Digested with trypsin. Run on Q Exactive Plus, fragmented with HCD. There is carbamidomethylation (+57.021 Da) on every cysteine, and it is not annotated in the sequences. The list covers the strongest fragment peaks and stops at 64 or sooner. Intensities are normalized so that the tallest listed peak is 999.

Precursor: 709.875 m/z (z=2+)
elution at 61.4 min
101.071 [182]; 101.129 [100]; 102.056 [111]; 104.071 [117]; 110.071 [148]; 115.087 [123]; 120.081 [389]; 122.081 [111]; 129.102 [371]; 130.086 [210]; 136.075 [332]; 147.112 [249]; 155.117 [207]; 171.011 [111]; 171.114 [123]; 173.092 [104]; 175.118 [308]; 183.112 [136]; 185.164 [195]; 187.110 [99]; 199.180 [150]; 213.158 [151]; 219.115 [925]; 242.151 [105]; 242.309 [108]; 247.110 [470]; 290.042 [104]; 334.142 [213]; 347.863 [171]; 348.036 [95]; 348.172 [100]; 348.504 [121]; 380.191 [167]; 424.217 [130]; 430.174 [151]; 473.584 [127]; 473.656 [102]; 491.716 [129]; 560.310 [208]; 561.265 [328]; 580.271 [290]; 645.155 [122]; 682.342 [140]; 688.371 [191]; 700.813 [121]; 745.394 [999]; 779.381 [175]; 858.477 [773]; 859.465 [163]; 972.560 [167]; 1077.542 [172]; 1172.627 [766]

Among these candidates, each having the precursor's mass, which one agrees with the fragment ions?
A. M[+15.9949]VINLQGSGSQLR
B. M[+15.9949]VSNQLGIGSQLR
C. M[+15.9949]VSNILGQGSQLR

M[+15.9949]VSNILGQGSQLR, choice C. Series b and y, matched ions: 4 for A, 5 for B and 9 for C.

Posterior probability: 99%
Fragment matches:
175.12 → y1
560.31 → y5
688.37 → y6
745.39 → y7
858.48 → y8
1172.63 → y11
247.11 → b2
334.14 → b3
561.27 → b5
183.11 → b2-CH4SO
430.17 → b4-H2O
219.12 → a2
171.11 → int. LG
242.15 → int. QL
101.07 → Q immonium